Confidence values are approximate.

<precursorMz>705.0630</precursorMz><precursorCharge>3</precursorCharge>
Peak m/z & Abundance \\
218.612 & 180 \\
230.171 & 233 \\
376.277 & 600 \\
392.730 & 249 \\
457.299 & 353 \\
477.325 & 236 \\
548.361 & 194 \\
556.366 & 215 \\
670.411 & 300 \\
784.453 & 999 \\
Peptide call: (tmt)-NLVNNPLAQADWATK(tmt) - near certain
Mods: a TMT 6/10/11-plex tag on the N-terminus and a TMT 6/10/11-plex tag on K15
Theoretical neutral mass: 2112.1733 Da
Precursor mass error: -2.9 ppm
Marked peaks: 376.277 -> y1; 477.325 -> y2; 548.361 -> y3; 457.299 -> b2; 556.366 -> b3; 670.411 -> b4; 784.453 -> b5; 230.171 -> cleaved tag

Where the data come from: Sample from Danio rerio. Sample conditions: material: testis; time: 21 days exposure. Digestion enzyme: trypsin. Source instrument: Q Exactive.